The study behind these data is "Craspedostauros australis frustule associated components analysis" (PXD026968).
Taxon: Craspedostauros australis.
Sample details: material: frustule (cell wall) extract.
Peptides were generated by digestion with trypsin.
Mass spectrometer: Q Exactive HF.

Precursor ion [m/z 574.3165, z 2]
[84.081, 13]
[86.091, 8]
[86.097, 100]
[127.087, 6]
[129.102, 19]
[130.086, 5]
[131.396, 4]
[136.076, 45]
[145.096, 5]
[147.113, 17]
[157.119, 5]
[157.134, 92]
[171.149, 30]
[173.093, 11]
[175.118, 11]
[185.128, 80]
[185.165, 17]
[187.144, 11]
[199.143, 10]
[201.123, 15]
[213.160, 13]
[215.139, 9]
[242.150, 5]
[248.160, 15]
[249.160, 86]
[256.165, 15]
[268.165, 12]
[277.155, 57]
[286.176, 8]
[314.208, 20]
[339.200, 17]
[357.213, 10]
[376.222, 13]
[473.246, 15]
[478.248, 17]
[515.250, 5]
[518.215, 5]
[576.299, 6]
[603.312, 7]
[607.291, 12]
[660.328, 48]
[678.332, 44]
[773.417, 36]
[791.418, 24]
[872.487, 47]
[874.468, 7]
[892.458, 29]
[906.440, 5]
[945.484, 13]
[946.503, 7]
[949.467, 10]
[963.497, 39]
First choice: ALATLAETETK, 0.99
Modifications: none | Elemental formula: C49H86N12O19 | Precursor mass error: +4.6 ppm | Share of listed intensity explained: 59% | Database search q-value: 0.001 | Organism: Craspedostauros australis
What each peak is:
* 84.081 = immonium K-NH3
* 86.097 = immonium L/I
* 129.102 = y1-H2O
* 130.086 = y1-NH3
* 145.096 = AT-CO internal
* 147.113 = y1
* 157.134 = a2
* 173.093 = AT internal
* 185.128 = b2
* 187.144 = TL-CO internal
* 215.139 = TL internal
* 248.160 = y2
* 256.165 = b3
* 268.165 = LAT-H2O internal
* 286.176 = LAT internal
* 339.200 = b4-H2O
* 357.213 = b4
* 473.246 = y9-H2O^2+
* 478.248 = y4
* 607.291 = y5
* 660.328 = y6-H2O
* 678.332 = y6
* 791.418 = y7
* 892.458 = y8
* 945.484 = y9-H2O
* 963.497 = y9